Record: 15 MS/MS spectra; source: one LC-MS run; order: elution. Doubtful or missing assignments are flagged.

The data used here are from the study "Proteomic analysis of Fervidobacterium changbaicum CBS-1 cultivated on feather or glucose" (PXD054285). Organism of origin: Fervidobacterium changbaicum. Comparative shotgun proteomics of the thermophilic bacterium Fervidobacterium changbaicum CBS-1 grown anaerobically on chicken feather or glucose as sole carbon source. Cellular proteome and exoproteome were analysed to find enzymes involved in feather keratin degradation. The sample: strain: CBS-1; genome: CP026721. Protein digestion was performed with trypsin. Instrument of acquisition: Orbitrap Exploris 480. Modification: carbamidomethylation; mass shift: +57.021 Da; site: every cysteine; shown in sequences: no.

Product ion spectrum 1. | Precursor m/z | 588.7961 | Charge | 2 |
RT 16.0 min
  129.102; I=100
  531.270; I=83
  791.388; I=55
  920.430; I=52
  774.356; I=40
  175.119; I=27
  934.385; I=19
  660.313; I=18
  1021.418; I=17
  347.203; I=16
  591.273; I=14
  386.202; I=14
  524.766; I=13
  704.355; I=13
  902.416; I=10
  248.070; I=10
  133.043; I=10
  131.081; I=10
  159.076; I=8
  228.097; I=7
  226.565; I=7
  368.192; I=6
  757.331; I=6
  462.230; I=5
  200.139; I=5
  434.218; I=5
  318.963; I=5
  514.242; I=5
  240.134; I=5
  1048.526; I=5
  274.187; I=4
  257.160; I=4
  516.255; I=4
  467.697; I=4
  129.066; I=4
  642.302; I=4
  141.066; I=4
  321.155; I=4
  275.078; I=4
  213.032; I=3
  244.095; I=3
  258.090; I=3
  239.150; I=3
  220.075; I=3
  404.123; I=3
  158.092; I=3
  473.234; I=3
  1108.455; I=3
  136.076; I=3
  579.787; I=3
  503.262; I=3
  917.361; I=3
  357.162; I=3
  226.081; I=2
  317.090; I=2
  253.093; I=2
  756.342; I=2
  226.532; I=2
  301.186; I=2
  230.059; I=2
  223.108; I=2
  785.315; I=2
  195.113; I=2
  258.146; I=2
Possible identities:
1. GAKESIEDTAR, probability 0.99
Modifications: none
Formula: C47H81N15O20
Interpreted peaks: {"y1": 175.119, "y3": 347.203, "y4": 462.230, "y5": 591.273, "y6": 704.355, "y7": 791.388, "y8": 920.430, "y9": 1048.526, "y9(2+)": 524.766, "b2": 129.066, "b3": 257.160, "b4": 386.202, "b5": 473.234, "y1-NH3": 158.092, "y7-NH3": 774.356, "y8-H2O": 902.416, "y9-NH3(2+)": 516.255, "b3-H2O": 239.150, "b3-NH3": 240.134, "b4-H2O": 368.192, "precursor-H2O(2+)": 579.787, "AK internal": 200.139, "KE internal": 258.146}

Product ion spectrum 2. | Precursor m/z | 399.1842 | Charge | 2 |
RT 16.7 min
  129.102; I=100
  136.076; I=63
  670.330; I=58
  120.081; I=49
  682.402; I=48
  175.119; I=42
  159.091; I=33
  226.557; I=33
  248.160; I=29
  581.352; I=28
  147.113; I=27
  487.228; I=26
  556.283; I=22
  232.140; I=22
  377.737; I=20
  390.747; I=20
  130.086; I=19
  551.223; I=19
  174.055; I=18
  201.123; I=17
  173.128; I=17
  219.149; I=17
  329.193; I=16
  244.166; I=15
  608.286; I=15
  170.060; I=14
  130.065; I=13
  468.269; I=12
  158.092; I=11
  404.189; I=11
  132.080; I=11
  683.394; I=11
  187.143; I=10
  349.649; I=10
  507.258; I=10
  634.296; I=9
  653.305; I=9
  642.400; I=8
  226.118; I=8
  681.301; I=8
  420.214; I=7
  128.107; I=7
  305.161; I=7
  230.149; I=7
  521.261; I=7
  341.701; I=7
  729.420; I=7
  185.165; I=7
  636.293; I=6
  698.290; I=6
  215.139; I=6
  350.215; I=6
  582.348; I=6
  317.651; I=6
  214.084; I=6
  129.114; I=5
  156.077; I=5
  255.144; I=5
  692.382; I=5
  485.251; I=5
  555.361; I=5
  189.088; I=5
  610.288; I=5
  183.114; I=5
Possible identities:
1. VFM(ox)GDGR, probability 0.80
Interpreted peaks: {"y1": 175.119, "y2": 232.140, "y4": 404.189, "y5": 551.223, "y6": 698.290, "y6(2+)": 349.649, "y1-NH3": 158.092, "y5-CH4SO": 487.228, "y6-CH4SO": 634.296, "y6-CH4SO(2+)": 317.651, "a2": 219.149, "imm. F": 120.081, "imm. R": 129.114}

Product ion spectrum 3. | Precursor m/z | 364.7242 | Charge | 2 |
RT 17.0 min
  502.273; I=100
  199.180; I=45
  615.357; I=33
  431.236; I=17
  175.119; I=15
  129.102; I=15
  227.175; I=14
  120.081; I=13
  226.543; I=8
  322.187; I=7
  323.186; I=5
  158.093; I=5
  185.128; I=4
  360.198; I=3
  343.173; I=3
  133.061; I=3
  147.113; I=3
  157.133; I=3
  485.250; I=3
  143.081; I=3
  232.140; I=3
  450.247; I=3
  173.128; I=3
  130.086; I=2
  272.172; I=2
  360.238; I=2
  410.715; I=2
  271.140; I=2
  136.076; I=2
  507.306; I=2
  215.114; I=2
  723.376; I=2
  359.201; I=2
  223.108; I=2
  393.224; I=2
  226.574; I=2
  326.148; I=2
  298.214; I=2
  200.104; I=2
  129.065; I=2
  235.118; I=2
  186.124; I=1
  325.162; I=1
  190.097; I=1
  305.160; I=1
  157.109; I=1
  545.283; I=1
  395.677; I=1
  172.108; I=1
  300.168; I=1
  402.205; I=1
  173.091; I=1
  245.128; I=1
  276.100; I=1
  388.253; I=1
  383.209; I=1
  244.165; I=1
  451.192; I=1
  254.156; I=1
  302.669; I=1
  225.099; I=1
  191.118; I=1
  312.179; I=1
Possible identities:
1. ILAAQGR, probability 0.99
Modifications: none
Formula: C31H57N11O9
Interpreted peaks: {"y1": 175.119, "y2": 232.140, "y3": 360.198, "y4": 431.236, "y5": 502.273, "y6": 615.357, "b2": 227.175, "b3": 298.214, "y1-H2O": 157.109, "y1-NH3": 158.093, "y2-NH3": 215.114, "y3-NH3": 343.173, "y5-NH3": 485.250, "a2": 199.180, "AA internal": 143.081, "LA-CO internal": 157.133, "AQ-CO internal": 172.108, "LA internal": 185.128, "AQ internal": 200.104, "AAQ internal": 271.140}

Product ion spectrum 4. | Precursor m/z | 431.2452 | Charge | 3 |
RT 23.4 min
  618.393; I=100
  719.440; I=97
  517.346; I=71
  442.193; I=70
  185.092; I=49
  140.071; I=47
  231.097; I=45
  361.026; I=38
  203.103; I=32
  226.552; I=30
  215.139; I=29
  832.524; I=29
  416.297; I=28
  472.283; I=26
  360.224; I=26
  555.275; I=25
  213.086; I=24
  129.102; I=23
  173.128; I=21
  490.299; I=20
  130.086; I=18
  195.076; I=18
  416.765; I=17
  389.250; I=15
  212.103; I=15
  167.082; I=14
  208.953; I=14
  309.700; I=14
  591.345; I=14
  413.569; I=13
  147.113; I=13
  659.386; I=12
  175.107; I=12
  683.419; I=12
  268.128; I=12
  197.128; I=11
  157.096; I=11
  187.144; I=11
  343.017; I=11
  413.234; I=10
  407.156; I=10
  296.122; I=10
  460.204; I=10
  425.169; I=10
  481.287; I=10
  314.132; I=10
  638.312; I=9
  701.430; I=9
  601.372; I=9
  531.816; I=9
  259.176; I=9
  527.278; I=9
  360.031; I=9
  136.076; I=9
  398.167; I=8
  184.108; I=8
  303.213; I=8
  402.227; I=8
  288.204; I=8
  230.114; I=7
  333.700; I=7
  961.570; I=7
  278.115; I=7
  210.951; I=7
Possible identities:
1. QTTEITTTLRK, probability 0.99
Modifications: none
Formula: C54H98N16O20
Interpreted peaks: {"y1": 147.113, "y2": 303.213, "y3": 416.297, "y4": 517.346, "y4(2+)": 259.176, "y5": 618.393, "y5(2+)": 309.700, "y6": 719.440, "y6(2+)": 360.224, "y7": 832.524, "y7(2+)": 416.765, "y8": 961.570, "y8(2+)": 481.287, "y9(2+)": 531.816, "b2": 230.114, "b4": 460.204, "y1-H2O": 129.102, "y1-NH3": 130.086, "y5-NH3": 601.372, "y6-H2O": 701.430, "y8-H2O(2+)": 472.283, "b2-H2O": 212.103, "b2-NH3": 213.086, "b3-NH3": 314.132, "b4-H2O": 442.193, "b5-H2O": 555.275, "TT-CO internal": 175.107, "TT-H2O internal": 185.092, "IT-CO internal": 187.144, "IT-H2O internal": 197.128, "TT internal": 203.103, "IT internal": 215.139, "TE internal": 231.097}

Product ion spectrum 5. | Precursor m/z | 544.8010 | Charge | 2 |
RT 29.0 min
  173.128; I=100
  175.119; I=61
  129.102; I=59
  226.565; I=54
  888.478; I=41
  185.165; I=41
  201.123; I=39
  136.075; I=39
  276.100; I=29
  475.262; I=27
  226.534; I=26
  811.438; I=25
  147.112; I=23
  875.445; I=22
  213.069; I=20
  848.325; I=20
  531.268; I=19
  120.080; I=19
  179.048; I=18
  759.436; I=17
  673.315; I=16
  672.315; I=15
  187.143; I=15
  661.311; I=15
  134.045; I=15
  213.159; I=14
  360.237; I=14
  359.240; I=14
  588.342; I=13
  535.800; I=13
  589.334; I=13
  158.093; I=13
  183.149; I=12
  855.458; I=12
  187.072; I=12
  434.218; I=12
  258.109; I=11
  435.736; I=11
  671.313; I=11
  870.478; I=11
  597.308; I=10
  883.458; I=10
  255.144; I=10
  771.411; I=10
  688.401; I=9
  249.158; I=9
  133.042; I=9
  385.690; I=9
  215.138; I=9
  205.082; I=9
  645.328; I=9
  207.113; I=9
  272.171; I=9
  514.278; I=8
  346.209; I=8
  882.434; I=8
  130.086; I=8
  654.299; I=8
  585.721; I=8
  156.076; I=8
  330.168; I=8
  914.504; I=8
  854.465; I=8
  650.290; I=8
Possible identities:
1. TVEAVDKAGAK, probability 0.99
Modifications: none
Formula: C46H81N13O17
Interpreted peaks: {"y1": 147.112, "y4": 346.209, "y6": 589.334, "y7": 688.401, "y8": 759.436, "y9": 888.478, "b2": 201.123, "b3": 330.168, "y1-H2O": 129.102, "y1-NH3": 130.086, "y9-H2O": 870.478, "y9-H2O(2+)": 435.736, "a2": 173.128, "precursor-H2O(2+)": 535.800}

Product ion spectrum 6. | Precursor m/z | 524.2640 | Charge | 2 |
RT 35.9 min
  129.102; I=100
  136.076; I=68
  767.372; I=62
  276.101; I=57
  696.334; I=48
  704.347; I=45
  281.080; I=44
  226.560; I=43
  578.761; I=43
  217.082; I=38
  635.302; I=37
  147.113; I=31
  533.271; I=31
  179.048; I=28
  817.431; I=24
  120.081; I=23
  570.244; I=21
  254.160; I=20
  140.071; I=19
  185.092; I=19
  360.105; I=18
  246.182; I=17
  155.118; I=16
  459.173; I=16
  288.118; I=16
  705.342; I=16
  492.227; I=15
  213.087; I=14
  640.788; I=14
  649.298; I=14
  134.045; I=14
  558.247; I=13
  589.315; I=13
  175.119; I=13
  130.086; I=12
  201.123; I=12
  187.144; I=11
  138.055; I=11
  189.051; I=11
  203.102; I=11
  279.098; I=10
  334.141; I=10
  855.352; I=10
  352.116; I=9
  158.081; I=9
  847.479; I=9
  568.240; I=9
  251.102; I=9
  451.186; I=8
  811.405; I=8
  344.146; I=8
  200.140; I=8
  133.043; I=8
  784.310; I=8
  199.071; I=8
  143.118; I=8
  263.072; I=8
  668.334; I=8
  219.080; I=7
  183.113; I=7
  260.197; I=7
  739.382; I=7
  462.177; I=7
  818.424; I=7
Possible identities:
1. ETLDDEVVK, probability 0.90
Modifications: none
Formula: C44H74N10O19
Interpreted peaks: {"y1": 147.113, "y2": 246.182, "y5": 589.315, "y6": 704.347, "y7": 817.431, "y1-H2O": 129.102, "y1-NH3": 130.086, "b2-H2O": 213.087, "a2": 203.102}

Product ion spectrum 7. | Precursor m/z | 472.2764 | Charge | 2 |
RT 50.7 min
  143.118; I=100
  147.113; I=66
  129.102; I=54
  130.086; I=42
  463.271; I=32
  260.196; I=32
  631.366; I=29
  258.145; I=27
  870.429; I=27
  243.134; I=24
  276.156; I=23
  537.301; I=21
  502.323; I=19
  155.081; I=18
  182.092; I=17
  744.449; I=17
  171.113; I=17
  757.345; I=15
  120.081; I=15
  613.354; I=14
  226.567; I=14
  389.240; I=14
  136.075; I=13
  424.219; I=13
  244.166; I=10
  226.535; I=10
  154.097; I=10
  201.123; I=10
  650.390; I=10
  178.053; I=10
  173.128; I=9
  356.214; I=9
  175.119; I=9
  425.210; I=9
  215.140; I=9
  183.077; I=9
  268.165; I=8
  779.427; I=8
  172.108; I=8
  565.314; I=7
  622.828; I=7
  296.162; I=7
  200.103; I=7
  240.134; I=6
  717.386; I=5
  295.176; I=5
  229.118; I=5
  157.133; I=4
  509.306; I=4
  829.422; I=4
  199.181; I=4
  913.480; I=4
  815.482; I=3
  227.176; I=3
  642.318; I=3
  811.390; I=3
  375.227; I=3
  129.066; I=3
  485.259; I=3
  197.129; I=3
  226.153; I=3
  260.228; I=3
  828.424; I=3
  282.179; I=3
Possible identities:
1. QAIELLEK, probability 0.99
Modifications: none
Formula: C42H74N10O14
Interpreted peaks: {"y1": 147.113, "y2": 276.156, "y3": 389.240, "y4": 502.323, "y5": 631.366, "y6": 744.449, "y7": 815.482, "b2": 200.103, "y1-H2O": 129.102, "y1-NH3": 130.086, "y2-H2O": 258.145, "y5-H2O": 613.354, "b2-H2O": 182.092, "b2-NH3": 183.077, "b3-H2O": 295.176, "b3-NH3": 296.162, "b4-H2O": 424.219, "b5-H2O": 537.301, "b6-H2O": 650.390, "b7-H2O": 779.427, "a2": 172.108, "precursor-H2O(2+)": 463.271, "LL-CO internal": 199.181, "IE-CO internal": 215.140, "LL internal": 227.176, "IE internal": 243.134, "ELLE internal": 485.259}

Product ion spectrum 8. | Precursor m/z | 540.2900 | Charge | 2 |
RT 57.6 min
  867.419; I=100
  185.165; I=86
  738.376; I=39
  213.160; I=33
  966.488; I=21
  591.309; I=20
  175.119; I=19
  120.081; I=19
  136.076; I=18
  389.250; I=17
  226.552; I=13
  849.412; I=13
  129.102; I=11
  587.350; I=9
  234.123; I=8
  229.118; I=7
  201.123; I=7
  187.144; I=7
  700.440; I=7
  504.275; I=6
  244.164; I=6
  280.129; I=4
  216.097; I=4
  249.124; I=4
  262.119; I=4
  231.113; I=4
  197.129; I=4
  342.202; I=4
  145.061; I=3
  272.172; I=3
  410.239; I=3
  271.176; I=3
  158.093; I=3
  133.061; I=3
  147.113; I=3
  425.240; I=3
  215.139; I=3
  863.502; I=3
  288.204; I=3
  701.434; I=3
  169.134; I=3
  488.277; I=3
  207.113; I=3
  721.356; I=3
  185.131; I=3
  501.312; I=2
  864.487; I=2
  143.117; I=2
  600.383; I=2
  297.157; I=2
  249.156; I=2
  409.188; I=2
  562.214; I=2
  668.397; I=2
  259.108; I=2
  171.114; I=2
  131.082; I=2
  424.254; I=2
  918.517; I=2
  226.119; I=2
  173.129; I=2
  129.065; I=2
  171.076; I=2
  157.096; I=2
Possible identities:
1. IVEFSDTLR, probability 0.95
Modifications: none
Formula: C48H78N12O16
Interpreted peaks: {"y1": 175.119, "y2": 288.204, "y3": 389.250, "y4": 504.275, "y5": 591.309, "y6": 738.376, "y7": 867.419, "y8": 966.488, "b2": 213.160, "b3": 342.202, "y1-NH3": 158.093, "y2-NH3": 271.176, "y6-NH3": 721.356, "y7-H2O": 849.412, "a2": 185.165, "TL-CO internal": 187.144, "TL-H2O internal": 197.129, "VE-CO internal": 201.123, "TL internal": 215.139, "VE internal": 229.118, "imm. F": 120.081}

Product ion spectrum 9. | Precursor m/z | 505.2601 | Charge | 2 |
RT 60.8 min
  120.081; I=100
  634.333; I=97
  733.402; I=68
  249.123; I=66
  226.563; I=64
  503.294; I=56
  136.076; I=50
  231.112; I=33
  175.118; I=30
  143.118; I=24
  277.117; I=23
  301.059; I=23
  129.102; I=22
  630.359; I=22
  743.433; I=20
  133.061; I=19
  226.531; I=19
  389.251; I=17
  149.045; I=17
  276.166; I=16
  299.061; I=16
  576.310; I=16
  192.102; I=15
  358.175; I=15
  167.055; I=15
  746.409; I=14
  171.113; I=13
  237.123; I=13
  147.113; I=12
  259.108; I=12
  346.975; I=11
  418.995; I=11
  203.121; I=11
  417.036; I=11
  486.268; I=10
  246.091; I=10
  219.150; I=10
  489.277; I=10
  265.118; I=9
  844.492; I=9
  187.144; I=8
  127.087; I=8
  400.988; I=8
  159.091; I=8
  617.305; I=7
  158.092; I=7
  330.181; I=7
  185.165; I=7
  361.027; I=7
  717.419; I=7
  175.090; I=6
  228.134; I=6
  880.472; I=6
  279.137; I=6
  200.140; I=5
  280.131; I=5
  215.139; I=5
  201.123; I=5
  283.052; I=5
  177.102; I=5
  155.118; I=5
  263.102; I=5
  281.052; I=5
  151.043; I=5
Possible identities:
1. EFVMNLTR, probability 0.99
Modifications: none
Formula: C44H72N12O13S
Interpreted peaks: {"y1": 175.118, "y2": 276.166, "y3": 389.251, "y4": 503.294, "y5": 634.333, "y6": 733.402, "y7": 880.472, "b2": 277.117, "y1-NH3": 158.092, "y4-NH3": 486.268, "y5-NH3": 617.305, "b2-H2O": 259.108, "b3-H2O": 358.175, "a2": 249.123, "LT-CO internal": 187.144, "NL-CO internal": 200.140, "LT internal": 215.139, "NL internal": 228.134, "MN internal": 246.091, "imm. F": 120.081}

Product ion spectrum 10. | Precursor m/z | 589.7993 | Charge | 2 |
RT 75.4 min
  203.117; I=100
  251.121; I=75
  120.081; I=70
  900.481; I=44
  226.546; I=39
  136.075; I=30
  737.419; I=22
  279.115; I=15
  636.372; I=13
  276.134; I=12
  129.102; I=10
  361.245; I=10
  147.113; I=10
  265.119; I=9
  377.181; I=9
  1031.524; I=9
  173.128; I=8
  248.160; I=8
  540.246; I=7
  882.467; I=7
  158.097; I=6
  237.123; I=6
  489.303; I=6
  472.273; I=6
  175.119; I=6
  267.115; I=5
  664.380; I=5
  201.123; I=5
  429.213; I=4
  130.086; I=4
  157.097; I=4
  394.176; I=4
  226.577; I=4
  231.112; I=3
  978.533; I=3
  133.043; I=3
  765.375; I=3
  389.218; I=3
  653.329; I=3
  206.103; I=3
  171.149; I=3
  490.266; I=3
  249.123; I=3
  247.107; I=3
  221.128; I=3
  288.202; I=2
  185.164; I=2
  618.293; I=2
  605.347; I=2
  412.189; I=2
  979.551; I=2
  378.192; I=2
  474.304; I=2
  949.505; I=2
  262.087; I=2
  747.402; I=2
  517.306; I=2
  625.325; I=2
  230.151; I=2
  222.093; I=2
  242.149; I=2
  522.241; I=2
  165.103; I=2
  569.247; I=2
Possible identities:
1. FMYTFQLTK, probability 0.99
Modifications: none
Formula: C57H83N11O14S
Interpreted peaks: {"y1": 147.113, "y2": 248.160, "y3": 361.245, "y4": 489.303, "y5": 636.372, "y6": 737.419, "y7": 900.481, "y8": 1031.524, "b2": 279.115, "y1-H2O": 129.102, "y1-NH3": 130.086, "y2-H2O": 230.151, "y4-NH3": 472.273, "y7-H2O": 882.467, "a2": 251.121, "TF-CO internal": 221.128, "TF-H2O internal": 231.112, "YT-CO internal": 237.123, "QL internal": 242.149, "YT-H2O internal": 247.107, "TF internal": 249.123, "YT internal": 265.119, "FQ internal": 276.134, "TFQ internal": 377.181, "FQL internal": 389.218, "YTF-H2O internal": 394.176, "YTF internal": 412.189, "TFQL internal": 490.266, "YTFQ internal": 540.246, "imm. F": 120.081, "imm. Y": 136.075}

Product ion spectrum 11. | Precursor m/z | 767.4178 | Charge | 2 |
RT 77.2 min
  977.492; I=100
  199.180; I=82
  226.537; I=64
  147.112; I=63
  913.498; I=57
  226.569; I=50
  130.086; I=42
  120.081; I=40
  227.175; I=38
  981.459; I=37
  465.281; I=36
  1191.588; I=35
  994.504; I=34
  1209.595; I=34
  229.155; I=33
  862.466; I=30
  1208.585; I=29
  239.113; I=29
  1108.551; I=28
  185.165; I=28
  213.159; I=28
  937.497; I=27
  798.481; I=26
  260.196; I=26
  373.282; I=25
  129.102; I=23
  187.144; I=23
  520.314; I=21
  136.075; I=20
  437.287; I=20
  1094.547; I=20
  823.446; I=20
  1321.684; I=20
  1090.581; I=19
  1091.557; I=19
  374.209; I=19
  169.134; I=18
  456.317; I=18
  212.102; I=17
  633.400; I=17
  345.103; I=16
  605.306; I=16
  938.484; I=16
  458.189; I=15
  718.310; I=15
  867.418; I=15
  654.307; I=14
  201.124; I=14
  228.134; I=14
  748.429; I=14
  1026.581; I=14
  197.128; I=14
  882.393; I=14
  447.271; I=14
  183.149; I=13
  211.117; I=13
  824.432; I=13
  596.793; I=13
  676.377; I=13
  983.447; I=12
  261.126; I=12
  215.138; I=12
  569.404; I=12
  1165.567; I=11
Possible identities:
1. VLLNLNDETLYAR, probability 0.85
Modifications: none
Formula: C68H112N18O22
Interpreted peaks: {"y7": 867.418, "y8": 981.459, "y9": 1094.547, "y10": 1208.585, "b2": 213.159, "a2": 185.165, "imm. Y": 136.075, "y10 iso1": 1209.595}

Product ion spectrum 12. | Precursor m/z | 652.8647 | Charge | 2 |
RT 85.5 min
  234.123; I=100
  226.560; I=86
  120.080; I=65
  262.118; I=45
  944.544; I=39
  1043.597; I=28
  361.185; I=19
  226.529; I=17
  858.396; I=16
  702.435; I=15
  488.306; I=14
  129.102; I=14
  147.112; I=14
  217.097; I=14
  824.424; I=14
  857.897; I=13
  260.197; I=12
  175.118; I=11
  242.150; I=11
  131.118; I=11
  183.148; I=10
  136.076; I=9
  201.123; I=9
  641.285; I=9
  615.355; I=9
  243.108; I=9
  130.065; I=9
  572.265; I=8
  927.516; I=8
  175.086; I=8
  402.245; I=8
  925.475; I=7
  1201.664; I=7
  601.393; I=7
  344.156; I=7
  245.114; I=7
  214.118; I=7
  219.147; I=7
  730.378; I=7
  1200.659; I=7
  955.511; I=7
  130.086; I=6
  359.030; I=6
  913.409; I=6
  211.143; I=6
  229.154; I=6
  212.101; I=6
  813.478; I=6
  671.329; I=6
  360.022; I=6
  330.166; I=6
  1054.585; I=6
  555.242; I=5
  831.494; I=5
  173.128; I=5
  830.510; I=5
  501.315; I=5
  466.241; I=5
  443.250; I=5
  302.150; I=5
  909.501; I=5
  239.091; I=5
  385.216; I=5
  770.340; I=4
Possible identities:
1. NFVNQTLDILK, probability 0.99
Modifications: none
Formula: C59H97N15O18
Interpreted peaks: {"y1": 147.112, "y2": 260.197, "y4": 488.306, "y5": 601.393, "y6": 702.435, "y7": 830.510, "y8": 944.544, "y9": 1043.597, "b2": 262.118, "b3": 361.185, "y1-H2O": 129.102, "y1-NH3": 130.086, "y7-NH3": 813.478, "y8-NH3": 927.516, "b3-NH3": 344.156, "a2": 234.123, "VN internal": 214.118, "NQ internal": 243.108, "TLD internal": 330.166, "TLDI internal": 443.250, "imm. F": 120.080}

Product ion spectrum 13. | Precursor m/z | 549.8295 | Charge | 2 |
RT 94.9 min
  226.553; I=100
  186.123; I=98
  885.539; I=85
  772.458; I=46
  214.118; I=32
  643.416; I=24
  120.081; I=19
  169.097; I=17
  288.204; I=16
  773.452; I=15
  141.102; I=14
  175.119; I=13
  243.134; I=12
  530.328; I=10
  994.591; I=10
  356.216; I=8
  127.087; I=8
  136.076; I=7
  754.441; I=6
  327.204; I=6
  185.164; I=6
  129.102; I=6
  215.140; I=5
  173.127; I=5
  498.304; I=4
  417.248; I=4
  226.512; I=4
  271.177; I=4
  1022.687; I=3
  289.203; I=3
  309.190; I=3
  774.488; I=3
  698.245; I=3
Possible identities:
1. NVLELLELR, probability 0.99
Modifications: none
Formula: C49H87N13O15
Interpreted peaks: {"y1": 175.119, "y2": 288.204, "y3": 417.248, "y4": 530.328, "y5": 643.416, "y6": 772.458, "y7": 885.539, "b2": 214.118, "b3": 327.204, "y2-NH3": 271.177, "y6-H2O": 754.441, "b3-H2O": 309.190, "a2": 186.123, "LE-CO internal": 215.140, "LE internal": 243.134, "LEL internal": 356.216}

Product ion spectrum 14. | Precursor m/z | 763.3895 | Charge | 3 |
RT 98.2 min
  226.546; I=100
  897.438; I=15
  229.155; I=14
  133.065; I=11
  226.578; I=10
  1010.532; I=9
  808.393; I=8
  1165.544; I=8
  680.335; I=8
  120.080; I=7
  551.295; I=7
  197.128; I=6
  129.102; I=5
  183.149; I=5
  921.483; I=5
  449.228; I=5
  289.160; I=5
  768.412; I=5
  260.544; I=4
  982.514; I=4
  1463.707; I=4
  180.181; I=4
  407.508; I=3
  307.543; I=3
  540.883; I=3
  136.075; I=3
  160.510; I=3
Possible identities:
1. LSRPDAQEILDELQEYVNR, probability 0.99
Modifications: none
Formula: C98H158N28O35
Interpreted peaks: {"y2": 289.160, "y4": 551.295, "y5": 680.335, "y6": 808.393, "y7": 921.483, "y9": 1165.544, "b7": 768.412, "b8": 897.438, "b8(2+)": 449.228, "b9": 1010.532, "imm. Y": 136.075}

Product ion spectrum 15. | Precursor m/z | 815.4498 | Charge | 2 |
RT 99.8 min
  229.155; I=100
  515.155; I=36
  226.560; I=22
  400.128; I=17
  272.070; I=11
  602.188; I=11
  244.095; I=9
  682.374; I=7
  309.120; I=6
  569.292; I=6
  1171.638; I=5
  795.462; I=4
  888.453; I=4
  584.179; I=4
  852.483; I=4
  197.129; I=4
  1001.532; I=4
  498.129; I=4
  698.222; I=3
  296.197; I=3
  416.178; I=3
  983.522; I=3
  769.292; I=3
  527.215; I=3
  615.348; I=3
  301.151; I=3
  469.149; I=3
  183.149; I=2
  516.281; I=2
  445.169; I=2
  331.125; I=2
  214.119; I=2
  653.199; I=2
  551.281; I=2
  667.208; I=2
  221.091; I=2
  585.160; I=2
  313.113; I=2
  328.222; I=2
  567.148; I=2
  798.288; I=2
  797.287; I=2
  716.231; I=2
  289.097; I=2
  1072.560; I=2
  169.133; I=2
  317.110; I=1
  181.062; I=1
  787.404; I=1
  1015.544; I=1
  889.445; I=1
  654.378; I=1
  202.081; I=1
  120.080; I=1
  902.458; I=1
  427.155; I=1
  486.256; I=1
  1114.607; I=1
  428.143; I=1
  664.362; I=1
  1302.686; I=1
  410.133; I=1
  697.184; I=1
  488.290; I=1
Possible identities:
1. YGVPVVGSEIIGMVPL, probability 0.99
Modifications: none
Formula: C76H124N16O21S
Interpreted peaks: {"y2": 229.155, "y3": 328.222, "y10": 1015.544, "b2": 221.091, "b5": 516.281, "b6": 615.348, "b9": 888.453, "b10": 1001.532, "b11": 1114.607, "b12": 1171.638, "b13": 1302.686, "b10-H2O": 983.522, "a5": 488.290, "VPV internal": 296.197, "PVVGSE internal": 569.292}